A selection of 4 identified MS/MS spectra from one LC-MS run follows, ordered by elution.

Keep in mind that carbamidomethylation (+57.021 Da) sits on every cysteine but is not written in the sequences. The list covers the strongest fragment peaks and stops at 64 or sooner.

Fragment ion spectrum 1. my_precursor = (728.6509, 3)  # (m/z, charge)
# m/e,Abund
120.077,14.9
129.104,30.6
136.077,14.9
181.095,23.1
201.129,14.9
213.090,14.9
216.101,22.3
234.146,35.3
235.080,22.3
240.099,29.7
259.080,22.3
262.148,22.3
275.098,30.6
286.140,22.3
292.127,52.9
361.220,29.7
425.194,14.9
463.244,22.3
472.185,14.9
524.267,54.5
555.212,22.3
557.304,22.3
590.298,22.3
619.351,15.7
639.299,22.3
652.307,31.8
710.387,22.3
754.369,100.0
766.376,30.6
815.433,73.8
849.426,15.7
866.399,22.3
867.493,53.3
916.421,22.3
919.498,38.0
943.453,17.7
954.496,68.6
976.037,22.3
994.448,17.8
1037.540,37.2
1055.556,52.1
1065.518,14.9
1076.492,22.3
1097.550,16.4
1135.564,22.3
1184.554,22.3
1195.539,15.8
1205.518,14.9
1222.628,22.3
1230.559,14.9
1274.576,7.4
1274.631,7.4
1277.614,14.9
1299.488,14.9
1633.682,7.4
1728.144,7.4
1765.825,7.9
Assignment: YQSSQSGDEM[Oxidation]TSLTEYVSR 90%
Modified residues: oxidation on M10
Identified fragments: y2 = 262.148, y3 = 361.220, y6 = 754.369, y8 = 954.496, y9 = 1055.556, b2 = 292.127, y9-18 = 1037.540, y10-18 = 1184.554, b2-17 = 275.098, b12-18 = 1299.488, imm Y = 136.077

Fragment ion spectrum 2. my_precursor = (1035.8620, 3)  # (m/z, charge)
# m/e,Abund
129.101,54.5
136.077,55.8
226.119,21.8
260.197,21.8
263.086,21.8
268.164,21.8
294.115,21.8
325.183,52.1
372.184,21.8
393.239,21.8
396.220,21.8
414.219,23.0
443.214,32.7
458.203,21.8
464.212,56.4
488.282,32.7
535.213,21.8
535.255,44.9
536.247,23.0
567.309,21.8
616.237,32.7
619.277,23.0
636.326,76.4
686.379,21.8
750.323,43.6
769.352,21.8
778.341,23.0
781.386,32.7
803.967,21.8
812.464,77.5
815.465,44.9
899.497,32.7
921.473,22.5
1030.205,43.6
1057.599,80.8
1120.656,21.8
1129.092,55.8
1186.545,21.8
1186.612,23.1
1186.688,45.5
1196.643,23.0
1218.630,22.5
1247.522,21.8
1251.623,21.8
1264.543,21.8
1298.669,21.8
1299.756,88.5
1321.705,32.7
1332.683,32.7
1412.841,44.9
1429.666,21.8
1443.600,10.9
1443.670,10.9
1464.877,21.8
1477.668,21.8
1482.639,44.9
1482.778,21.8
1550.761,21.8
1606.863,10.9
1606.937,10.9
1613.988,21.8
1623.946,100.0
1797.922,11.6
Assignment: YGKDATNVGDEGGFAPNILENKEALELLK 90%
Modified residues: none
Identified fragments: y2 = 260.197, y10 = 1186.688, y11 = 1299.756, y12 = 1412.841, y14 = 1623.946, y14^2 = 812.464, y21^2 = 1129.092, y25^2 = 1321.705, b4 = 464.212, b5 = 535.255, b13 = 1264.543, b15 = 1482.639, y1-18 = 129.101, y14-17 = 1606.937, y14-17^2 = 803.967, b6-17 = 619.277, b13-17 = 1247.522, parent-17^3 = 1030.205, int EALE = 443.214, imm Y = 136.077

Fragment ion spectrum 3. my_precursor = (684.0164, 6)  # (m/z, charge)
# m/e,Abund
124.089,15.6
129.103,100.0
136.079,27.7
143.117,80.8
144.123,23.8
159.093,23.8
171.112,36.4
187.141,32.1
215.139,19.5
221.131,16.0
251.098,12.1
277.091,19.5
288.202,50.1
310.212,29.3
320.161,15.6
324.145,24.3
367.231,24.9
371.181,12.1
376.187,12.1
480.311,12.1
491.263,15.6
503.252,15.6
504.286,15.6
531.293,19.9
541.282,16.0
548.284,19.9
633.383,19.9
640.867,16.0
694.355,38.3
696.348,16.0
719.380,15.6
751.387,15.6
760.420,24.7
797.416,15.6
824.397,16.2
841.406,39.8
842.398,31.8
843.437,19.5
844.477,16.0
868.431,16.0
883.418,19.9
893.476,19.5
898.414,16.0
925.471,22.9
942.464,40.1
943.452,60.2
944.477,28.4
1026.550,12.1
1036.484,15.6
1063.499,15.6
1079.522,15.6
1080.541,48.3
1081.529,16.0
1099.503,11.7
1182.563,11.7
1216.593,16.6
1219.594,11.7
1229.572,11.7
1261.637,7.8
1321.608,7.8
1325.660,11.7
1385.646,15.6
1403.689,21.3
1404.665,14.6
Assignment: GILTLKYPIEHGIITNWDDM[Oxidation]EKIWHHTFYNELR 90%
Modified residues: oxidation on M20
Identified fragments: y2 = 288.202, y4 = 531.293, y5 = 694.355, y6 = 841.406, y7 = 942.464, y8 = 1079.522, y9 = 1216.593, b2 = 171.112, y6-17 = 824.397, y10-17 = 1385.646, b4-18 = 367.231, b5-18 = 480.311, b21-18^2 = 1219.594, a2 = 143.117, int YPIE = 503.252, imm Y = 136.079, imm W = 159.093

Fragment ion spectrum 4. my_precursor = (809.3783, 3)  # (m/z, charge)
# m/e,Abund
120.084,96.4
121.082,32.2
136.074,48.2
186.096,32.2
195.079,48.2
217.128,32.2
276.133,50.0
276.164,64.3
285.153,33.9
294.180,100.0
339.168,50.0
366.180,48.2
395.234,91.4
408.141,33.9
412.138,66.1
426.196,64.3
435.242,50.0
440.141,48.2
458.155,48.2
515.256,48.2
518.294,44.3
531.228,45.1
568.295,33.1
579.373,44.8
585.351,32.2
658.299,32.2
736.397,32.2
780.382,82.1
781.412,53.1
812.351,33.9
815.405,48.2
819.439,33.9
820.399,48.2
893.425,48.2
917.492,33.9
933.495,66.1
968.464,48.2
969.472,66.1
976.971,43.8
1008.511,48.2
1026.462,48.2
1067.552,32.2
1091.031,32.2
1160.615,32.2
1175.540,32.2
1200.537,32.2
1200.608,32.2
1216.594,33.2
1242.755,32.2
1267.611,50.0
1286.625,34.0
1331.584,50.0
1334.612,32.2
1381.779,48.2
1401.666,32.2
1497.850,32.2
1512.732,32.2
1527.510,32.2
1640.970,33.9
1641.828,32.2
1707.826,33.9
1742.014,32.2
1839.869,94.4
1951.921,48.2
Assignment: GSTDNLMDDIERAIDDGVNTFK 90%
Modified residues: none | Species: Cyprinus carpio
Identified fragments: y2 = 294.180, y3 = 395.234, y7 = 780.382, y9 = 1008.511, y15 = 1707.826, y17 = 1951.921, y19^2 = 1091.031, b5-17 = 458.155

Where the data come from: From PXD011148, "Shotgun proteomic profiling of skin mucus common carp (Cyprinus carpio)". The sample was prepared from Cyprinus carpio. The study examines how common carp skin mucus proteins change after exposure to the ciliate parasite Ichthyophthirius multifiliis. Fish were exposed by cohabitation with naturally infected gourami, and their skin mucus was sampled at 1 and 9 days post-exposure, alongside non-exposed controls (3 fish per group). Mucus solubilized in urea/thiourea/CHAPS lysis buffer, sonicated; 1D SDS-PAGE, silver staining, in-gel trypsin digestion; nano-LC on a 25 cm PepMap C18 column, TripleTOF 5600+ with IDA library runs and SWATH quantification. Experimental condition: material: skin mucus; treatment: Ichthyophthirius multifiliis exposure by cohabitation; time: 9 days post-exposure; group: exposed 9 days. Enzyme: trypsin. Measured on TripleTOF 5600.